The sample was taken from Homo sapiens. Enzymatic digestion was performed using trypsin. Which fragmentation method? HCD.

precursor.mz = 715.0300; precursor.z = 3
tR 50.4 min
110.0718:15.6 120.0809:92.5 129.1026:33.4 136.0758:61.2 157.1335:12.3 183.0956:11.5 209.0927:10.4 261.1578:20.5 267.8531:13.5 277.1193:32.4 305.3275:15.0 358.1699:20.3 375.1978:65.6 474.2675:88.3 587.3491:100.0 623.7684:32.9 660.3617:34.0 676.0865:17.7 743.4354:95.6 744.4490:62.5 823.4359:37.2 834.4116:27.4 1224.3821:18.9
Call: KDGVFLYFEDN[Deamidated]AGVIVNNK, probability 50%; else KDGVFLYFEDNAGVIVNNK with an M+1 precursor, probability 40%
A deamidated peptide is hard to tell from a heavier isotope of the unmodified one.
From protein: Large ribosomal subunit protein uL14 (RPL23, P62829)
Measured neutral mass: 2142.068 Da
Labelled peaks (best match): 120.0809 immonium F; 129.1026 y(1)-H2O+; 136.0758 immonium Y; 261.1578 y(2)+; 277.1193 internal FE; 358.1699 y(3)-NH3+; 375.1978 y(3)+; 474.2675 y(4)+; 587.3491 y(5)+; 660.3617 b(6)+; 743.4354 y(7)+; 823.4359 b(7)+